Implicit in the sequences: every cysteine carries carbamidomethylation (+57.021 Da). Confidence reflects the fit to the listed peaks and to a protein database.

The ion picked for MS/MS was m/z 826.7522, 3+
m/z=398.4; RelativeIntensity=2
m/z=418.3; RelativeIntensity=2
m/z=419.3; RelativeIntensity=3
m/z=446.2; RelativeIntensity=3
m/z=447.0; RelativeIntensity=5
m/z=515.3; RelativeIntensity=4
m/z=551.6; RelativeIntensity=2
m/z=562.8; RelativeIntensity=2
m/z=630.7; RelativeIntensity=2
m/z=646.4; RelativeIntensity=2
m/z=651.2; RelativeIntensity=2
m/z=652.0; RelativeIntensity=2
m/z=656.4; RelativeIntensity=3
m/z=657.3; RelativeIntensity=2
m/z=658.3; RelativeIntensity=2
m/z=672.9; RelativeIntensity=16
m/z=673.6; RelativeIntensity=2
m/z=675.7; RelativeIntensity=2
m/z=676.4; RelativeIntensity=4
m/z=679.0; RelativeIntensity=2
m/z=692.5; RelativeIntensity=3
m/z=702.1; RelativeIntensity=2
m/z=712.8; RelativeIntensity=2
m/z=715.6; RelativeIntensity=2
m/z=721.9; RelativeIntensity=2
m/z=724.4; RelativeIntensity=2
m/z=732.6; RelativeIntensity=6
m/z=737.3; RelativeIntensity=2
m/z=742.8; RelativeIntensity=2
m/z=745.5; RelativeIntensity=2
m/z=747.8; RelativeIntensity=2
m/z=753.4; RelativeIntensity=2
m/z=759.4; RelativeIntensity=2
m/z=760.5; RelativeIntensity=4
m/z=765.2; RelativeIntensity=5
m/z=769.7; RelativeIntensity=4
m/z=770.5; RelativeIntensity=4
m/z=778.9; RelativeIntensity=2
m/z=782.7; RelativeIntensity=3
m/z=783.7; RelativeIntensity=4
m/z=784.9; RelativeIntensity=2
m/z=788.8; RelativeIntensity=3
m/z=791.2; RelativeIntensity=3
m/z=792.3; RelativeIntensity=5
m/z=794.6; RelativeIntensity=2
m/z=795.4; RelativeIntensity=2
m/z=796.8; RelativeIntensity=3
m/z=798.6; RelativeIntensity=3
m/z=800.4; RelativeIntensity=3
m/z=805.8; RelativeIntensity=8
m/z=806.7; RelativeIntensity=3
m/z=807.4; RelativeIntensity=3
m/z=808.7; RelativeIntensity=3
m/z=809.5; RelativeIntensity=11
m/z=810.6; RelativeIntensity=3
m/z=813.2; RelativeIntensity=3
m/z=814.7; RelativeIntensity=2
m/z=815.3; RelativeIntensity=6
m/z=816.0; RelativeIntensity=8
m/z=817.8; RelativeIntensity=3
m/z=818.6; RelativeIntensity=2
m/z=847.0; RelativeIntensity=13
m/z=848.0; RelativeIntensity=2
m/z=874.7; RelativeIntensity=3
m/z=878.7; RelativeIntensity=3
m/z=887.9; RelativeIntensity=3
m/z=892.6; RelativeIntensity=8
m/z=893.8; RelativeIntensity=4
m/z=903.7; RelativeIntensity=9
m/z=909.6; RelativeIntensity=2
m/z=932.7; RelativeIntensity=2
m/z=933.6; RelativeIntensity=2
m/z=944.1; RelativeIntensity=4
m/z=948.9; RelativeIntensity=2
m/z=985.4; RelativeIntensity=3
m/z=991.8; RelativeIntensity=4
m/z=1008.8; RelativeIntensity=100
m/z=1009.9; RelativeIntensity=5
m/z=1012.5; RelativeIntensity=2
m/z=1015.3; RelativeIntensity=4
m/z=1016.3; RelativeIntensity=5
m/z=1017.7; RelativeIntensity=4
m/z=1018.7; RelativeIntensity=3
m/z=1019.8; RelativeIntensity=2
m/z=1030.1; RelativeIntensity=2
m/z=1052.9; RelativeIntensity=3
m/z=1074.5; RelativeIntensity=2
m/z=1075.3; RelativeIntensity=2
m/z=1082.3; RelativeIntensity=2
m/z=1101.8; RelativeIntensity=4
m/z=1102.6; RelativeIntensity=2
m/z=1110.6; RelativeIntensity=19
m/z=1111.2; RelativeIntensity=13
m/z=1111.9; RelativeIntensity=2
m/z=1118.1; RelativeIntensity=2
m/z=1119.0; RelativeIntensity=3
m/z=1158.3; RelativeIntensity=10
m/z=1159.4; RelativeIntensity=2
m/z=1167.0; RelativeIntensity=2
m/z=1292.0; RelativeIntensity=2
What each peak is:
515.3,y4
745.5,y6 +DD
847.0,y14²⁺
903.7,y15²⁺ +I
1008.8,y17²⁺ +PL
672.9,y17³⁺
Best hit: (pyro)-QM(ox)GFPLIYVEAEQVEDDRVLK (probable)
PTMs: cyclisation to pyroglutamate on the N-terminus and oxidation on M2
Precursor mass error: +8.0 ppm
Intensity explained: 31%
Source protein: Puromycin-sensitive aminopeptidase (Npepps, Q11011)
Residues: 501-521
Taxon: Mus musculus
Observed mass: 2477.235 Da

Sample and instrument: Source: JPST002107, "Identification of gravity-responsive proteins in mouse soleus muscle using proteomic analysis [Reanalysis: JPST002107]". Material from Mus musculus was analysed. The peptides result from digestion with trypsin. For these measurements the instrument was LTQ Orbitrap Elite and fragmentation was done by CID. Expect fragment mass errors of up to 0.5 m/z.